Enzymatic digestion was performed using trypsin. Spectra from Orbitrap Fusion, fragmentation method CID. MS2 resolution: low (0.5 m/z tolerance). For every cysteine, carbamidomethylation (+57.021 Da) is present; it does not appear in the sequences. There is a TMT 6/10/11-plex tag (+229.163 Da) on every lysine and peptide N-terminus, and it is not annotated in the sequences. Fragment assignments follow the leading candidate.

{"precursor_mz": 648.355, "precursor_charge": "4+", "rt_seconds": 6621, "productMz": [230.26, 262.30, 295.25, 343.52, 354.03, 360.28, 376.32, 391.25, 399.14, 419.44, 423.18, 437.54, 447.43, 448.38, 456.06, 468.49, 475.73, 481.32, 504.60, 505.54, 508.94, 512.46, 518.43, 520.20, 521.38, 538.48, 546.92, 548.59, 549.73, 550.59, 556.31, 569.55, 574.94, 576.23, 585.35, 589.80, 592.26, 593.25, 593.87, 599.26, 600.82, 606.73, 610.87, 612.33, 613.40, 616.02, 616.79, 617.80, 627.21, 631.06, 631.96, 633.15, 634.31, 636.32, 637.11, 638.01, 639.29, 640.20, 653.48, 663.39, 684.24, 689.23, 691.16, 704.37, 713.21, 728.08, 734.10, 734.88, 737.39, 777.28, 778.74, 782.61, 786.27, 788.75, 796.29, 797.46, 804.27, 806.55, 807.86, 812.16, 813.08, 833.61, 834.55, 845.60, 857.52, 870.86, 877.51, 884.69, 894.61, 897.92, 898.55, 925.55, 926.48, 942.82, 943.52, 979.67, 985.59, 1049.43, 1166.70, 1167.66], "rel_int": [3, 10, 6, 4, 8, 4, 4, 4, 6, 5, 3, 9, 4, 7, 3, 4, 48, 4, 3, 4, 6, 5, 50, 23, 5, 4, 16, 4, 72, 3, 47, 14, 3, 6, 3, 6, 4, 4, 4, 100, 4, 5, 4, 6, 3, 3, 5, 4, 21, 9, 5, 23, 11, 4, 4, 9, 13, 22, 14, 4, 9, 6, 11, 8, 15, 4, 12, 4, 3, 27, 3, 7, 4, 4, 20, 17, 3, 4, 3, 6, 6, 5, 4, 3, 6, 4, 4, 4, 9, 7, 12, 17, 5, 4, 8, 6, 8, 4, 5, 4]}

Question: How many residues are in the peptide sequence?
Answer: It contains 17 residues.

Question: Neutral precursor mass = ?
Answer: It comes to 2589.391 Da, via (m/z − 1.00728) × 4.

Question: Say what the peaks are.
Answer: 262.30 (y2 +SR); 391.25 (y3 +E); 520.20 (y4 +E); 796.29 (y6 +YL); 925.55 (y7 +E); 1166.70 (y9 +QL); 877.51 (y12 2+ +KDD); 569.55 (b3 +IIL); 354.03 (b4 2+ +H); 713.21 (b8 2+); 475.73 (b8 3+); 518.43 (b9 3+ +Q); 556.31 (b10 3+ +L); 599.26 (b11 3+ +E); 653.48 (b12 3+ +Y); 691.16 (b13 3+ +L); 633.15 (y5 or y10-NH3 2+); 777.28 (b9 2+ or b15 3+); 521.38 (y4 iso1); 926.48 (y7 iso1); 1167.66 (y9 iso1)

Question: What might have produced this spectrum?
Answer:
* IILHMKDDQLEYLEESR (0.99)

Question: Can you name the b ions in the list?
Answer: b3, b4, b8, b9, b10, b11, b12 and b13.

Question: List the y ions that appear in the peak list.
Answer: y2, y3, y4, y6, y7, y9 and y12.

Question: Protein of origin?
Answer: Heat shock cognate protein 80 (PAPYR_10230, A0ABQ8UAM0), residues 177 to 193 (shared; other genes: 1).